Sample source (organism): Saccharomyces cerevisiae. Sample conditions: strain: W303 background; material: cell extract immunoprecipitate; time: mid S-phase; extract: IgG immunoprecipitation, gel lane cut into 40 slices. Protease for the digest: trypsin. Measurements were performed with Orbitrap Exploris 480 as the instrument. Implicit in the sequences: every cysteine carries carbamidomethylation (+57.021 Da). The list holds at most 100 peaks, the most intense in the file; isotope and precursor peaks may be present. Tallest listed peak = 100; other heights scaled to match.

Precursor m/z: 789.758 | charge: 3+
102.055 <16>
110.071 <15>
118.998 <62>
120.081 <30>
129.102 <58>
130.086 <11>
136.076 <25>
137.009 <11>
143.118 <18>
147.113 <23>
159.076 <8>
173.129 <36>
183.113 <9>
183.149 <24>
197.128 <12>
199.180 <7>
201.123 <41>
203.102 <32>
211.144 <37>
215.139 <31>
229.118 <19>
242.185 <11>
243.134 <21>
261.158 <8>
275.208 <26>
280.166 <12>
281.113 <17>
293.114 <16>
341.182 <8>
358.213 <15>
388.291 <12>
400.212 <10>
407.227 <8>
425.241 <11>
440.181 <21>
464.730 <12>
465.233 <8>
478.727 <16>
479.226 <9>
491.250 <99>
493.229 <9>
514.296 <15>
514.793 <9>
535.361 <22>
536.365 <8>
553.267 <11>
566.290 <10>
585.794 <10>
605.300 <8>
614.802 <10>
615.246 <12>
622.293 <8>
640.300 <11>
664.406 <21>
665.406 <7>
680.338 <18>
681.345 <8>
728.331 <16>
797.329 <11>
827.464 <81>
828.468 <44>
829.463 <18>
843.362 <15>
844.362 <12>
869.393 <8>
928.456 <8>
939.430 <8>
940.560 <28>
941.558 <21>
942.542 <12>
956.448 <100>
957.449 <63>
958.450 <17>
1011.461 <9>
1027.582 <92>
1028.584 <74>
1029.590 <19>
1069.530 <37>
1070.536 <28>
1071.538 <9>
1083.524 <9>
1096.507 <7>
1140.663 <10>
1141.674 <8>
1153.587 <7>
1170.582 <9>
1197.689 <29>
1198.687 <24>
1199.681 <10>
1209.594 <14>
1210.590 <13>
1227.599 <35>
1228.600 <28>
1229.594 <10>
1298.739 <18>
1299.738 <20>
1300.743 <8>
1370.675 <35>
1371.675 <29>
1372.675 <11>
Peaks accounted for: 147.113 y1 +K | 275.208 y2 +K | 388.291 y3 +L | 535.361 y4 +F | 664.406 y5 +E | 827.464 y6 +Y | 940.560 y7 +I | 1027.582 y8 +S | 514.296 y8++ | 1140.663 y9 +I | 1197.689 y10 +G | 1298.739 y11 +T | 229.118 b2 +LD | 566.290 b5 +ISH | 680.338 b6 +N | 956.448 b8 +FE | 478.727 b8++ | 1069.530 b9 +I | 1170.582 b10 +T | 585.794 b10++ | 1227.599 b11 +G | 129.102 y1-H2O | 130.086 y1-NH3 | 939.430 b8-NH3 | 1209.594 b11-H2O | 605.300 b11-H2O++ | 201.123 a2 | 928.456 a8 | 159.076 internal TG | 197.128 internal IT-H2O | 215.139 internal IT | 242.185 internal LK | 243.134 internal EI | 261.158 internal FL | 293.114 internal YE | 440.181 internal YEF | 491.250 internal FEIT | 493.229 internal SIYE | 553.267 internal IYEF | 102.055 imm(E) | 110.071 imm(H) | 120.081 imm(F) | 136.076 imm(Y) | 479.226 b8++ M+1 | 514.793 y8++ M+1 | 536.365 y4 M+1 | 665.406 y5 M+1 | 681.345 b6 M+1 | 828.468 y6 M+1 | 941.558 y7 M+1 | 957.449 b8 M+1 | 958.450 b8 M+2 | 1028.584 y8 M+1 | 1029.590 y8 M+2 | 1070.536 b9 M+1 | 1071.538 b9 M+2 | 1141.674 y9 M+1 | 1198.687 y10 M+1 | 1199.681 y10 M+2 | 1210.590 b11-H2O M+1 | 1228.600 b11 M+1 | 1229.594 b11 M+2 | 1299.738 y11 M+1 | 1300.743 y11 M+2
Suggested sequence: LDISHNFEITGISIYEFLKK, 0.99
PTMs: none | Calculated mass: 2366.2522 Da | Explained intensity: 73% | Cleavages seen: 15 of 19 | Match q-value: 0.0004 | Taxon: Saccharomyces cerevisiae